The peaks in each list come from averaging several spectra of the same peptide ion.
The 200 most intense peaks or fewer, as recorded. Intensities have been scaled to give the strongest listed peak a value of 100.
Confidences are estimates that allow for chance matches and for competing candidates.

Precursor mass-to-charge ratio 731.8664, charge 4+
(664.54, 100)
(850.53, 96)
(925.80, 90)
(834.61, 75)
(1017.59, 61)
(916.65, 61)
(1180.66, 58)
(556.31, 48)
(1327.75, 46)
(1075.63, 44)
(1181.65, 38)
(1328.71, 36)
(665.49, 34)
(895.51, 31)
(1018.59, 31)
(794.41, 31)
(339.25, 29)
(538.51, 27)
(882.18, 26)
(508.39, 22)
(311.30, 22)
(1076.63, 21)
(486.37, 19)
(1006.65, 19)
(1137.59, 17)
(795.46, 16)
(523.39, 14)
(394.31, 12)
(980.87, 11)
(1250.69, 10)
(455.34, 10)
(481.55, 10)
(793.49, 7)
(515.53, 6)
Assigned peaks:
y4 508.39
y6 664.54
y8 916.65
y9 1017.59
y10 1180.66
y11 1327.75
y15^3 556.31
y17^2 925.80
y21^2 1137.59
b8 850.53
b10 1075.63
b10^2 538.51
y18-H2O^2 980.87
a5 486.37
y6 13C 665.49
y9 13C 1018.59
b10 13C 1076.63
y10 13C 1181.65
y11 13C 1328.71
Rank 1: GSLQQHQAPQPSPGALFYTHDGVAVYR
Probability: 0.90
Mods: none; Elemental formula: C131H194N38O39; Calculated monoisotopic mass: 2923.4365 Da; Residues the ladder does not order: G1-H6, Q7-A8, P9-Q10, P11-S12, P13-L16, H20-D21, G22-V23, A24-R27

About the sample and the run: The sample comes from Zea mays. Precursors were fragmented using HCD. The fragment scans are low resolution (about ±0.5 m/z).